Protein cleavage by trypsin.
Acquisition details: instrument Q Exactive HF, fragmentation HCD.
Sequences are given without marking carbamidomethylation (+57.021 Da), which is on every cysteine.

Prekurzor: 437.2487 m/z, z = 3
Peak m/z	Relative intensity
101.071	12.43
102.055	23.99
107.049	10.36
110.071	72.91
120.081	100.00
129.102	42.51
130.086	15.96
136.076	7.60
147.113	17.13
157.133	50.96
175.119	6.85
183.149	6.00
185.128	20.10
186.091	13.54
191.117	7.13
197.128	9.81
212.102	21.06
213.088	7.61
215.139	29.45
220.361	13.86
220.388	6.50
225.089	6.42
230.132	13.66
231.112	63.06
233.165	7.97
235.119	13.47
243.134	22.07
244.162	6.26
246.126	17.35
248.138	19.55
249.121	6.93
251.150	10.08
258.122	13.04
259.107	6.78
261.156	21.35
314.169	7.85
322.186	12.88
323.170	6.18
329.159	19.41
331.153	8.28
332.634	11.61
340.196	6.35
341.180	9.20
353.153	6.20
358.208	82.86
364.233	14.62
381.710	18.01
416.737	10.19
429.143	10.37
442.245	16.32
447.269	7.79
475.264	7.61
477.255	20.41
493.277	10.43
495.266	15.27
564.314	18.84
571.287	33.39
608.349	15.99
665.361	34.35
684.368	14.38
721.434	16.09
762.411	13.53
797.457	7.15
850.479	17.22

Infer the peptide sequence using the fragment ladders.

The neutral mass of the precursor (m/z 437.2487, 3+) is 1308.724 Da.

Here is the y series, read from the C-terminus and starting from water plus a proton (19.018):
y1 147.113: +128.095 = K
y2 261.156: +114.043 = N
y3 358.208: +97.052 = P
y4 495.266: +137.058 = H
y5 608.349: +113.083 = L/I
y6 721.434: +113.085 = L/I
y7 850.479: +129.045 = E
From: last y ion; to: whole peptide (MH+); difference: 459.25 = a gap that this step does not resolve

Sequence with mass gaps: [459.25]ELLHPNK. Any L could be I.

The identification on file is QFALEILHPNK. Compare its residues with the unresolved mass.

QFAL accounts for the 459.25 gap (calc. 459.248).
Calculated mass 1308.719 Da; observed 1308.724 Da.

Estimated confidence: 0.99
Fragment matches: y1 +K = 147.113; y2 +N = 261.156; y3 +P = 358.208; y4 +H = 495.266; y4^2 = 248.138; y5 +L = 608.349; y6 +I = 721.434; y7 +E = 850.479; y1-H2O = 129.102; y1-NH3 = 130.086; y3-H2O = 340.196; y3-NH3 = 341.180; y4-H2O = 477.255; y7-H2O^2 = 416.737; b2-H2O = 258.122; b2-NH3 = 259.107; b3-H2O = 329.159; b4-H2O = 442.245; b5-H2O = 571.287; b6-H2O = 684.368; b7-H2O = 797.457; a1 = 101.071; internal AL-CO = 157.133; internal AL = 185.128; internal PN = 212.102; internal LE-CO = 215.139; internal HP = 235.119; internal LE = 243.134; internal LH = 251.150; internal ALE = 314.169; internal ILH = 364.233; internal EILH = 493.277; immonium E = 102.055; immonium H = 110.071; immonium F = 120.081